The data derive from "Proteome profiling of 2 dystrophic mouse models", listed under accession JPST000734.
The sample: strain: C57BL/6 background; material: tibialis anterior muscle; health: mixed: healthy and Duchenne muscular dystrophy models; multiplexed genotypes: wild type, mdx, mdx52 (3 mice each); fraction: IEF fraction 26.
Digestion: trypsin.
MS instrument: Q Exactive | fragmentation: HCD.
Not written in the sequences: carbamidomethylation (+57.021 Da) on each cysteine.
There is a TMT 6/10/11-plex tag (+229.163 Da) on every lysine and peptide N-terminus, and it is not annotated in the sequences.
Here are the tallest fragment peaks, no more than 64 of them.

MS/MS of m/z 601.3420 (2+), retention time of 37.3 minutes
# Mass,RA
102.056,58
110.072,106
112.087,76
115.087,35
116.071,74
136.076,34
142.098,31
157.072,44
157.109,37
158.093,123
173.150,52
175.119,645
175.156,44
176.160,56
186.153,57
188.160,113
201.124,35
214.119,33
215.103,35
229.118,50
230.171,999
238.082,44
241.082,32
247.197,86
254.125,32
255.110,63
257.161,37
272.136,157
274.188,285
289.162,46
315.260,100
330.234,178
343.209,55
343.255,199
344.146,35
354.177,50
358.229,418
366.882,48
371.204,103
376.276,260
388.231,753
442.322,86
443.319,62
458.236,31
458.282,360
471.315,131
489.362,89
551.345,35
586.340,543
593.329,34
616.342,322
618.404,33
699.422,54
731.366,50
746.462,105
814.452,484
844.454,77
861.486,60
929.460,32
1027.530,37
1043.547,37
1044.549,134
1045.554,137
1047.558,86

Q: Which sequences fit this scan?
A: QIDLDVNR
Match confidence: confident, 99%

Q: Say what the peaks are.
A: 175.119 y1; 289.162 y2; 388.231 y3; 616.342 y5; 731.366 y6; 844.454 y7; 358.229 b1; 471.315 b2; 586.340 b3; 699.422 b4; 814.452 b5; 157.109 y1-H2O; 158.093 y1-NH3; 272.136 y2-NH3; 371.204 y3-NH3; 330.234 a1; 443.319 a2; 201.124 int ID-CO; 214.119 int VN; 215.103 int DV; 229.118 int ID; 344.146 int DLD; 112.087 imm R-NH3; 230.171 tag ion